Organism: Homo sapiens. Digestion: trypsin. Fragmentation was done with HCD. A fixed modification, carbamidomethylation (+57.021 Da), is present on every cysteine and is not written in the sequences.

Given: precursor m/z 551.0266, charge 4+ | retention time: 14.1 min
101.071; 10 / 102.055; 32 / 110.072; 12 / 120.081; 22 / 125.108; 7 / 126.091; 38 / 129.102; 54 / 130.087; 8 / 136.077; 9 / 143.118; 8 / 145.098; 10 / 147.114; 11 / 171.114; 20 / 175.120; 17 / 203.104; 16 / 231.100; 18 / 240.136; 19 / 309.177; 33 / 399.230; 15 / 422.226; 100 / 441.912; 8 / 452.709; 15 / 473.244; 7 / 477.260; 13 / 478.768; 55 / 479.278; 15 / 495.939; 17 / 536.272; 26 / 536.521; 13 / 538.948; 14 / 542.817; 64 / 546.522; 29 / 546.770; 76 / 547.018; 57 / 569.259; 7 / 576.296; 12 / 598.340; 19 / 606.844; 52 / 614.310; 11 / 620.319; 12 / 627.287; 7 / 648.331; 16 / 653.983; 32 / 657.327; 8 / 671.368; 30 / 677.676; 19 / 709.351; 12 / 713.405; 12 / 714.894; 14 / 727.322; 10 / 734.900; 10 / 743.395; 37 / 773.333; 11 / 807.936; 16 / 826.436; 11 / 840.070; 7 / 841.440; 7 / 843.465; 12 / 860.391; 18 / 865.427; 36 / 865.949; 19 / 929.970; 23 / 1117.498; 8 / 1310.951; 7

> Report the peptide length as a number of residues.
The peptide is 19 residues long.

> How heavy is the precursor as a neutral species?
The value is 2200.077 Da, the product of (m/z − 1.00728) and 4.

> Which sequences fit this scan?
1. [+42.0106]-KATEDEGSEQKIPEATNRR - near certain

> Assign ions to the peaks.
101.071 [imm(Q)], 102.055 [imm(E)], 143.118 [a1], 171.114 [b1], 175.120 [y1], 203.104 [int. TE-CO], 231.100 [int. TE], 309.177 [y5++], 422.226 [y7++], 478.768 [y8++], 495.939 [y13+++], 538.948 [y14+++], 542.817 [y9++], 546.522 [parent-H2O++++], 546.770 [parent-NH3++++], 547.018 [parent-NH3++++ iso1], 569.259 [b5-H2O], 598.340 [y10-NH3++], 606.844 [y10++], 653.983 [y17+++], 671.368 [y11++], 714.894 [y12++], 743.395 [y13++], 773.333 [b7], 865.427 [y15++]

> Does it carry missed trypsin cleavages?
Yes; the enzyme missed 3, after K1, K11 and R18.

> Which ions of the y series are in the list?
y1, y5, y7, y8, y9, y10, y11, y12, y13, y14, y15 and y17.

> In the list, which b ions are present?
b1 and b7.